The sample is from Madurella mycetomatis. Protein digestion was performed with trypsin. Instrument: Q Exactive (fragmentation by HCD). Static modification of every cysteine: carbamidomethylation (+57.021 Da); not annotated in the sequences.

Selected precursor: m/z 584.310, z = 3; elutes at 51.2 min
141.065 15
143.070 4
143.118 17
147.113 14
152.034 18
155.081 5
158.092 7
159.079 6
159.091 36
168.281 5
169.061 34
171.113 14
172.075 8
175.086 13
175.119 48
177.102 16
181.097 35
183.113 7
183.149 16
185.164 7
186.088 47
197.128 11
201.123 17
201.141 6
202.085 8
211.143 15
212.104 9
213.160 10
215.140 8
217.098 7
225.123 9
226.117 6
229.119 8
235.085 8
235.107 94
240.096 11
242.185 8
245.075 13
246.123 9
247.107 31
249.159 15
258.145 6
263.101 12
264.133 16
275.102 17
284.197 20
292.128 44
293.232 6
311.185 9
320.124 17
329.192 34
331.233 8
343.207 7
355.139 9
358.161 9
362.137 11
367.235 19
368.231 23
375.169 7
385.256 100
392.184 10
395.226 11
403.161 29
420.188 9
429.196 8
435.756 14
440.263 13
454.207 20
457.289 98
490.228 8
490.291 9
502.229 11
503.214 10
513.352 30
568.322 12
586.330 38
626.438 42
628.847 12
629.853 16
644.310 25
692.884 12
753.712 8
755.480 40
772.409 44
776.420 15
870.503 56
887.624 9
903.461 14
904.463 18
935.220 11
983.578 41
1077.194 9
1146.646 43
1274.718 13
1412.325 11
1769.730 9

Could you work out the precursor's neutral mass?
Neutral mass: 1749.908 Da; formula: (m/z − 1.00728) × 3.

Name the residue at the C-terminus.
Arginine, R.

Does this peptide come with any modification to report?
Modifications to report: none.

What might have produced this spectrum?
GQYQQYLDELKPLR
Posterior probability: 99%
Lower-ranked matches: -

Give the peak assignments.
158.09 is a2; 169.06 is b2-17; 175.12 is y1; 186.09 is b2; 358.16 is int. LDE; 368.23 is y3-17; 385.26 is y3; 392.18 is int. YLD; 420.19 is int. QYQ; 435.76 is y7^2; 513.35 is y4; 626.44 is y5; 628.85 is y10-18^2; 692.88 is y11-18^2; 755.48 is y6; 870.50 is y7; 1146.65 is y9; 1274.72 is y10

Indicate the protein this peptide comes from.
Cytochrome c oxidase subunit 6, mitochondrial (MMYC01_201451, A0A175WCH5), residues 130 to 143.

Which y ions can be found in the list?
y1, y3, y4, y5, y6, y7, y9 and y10.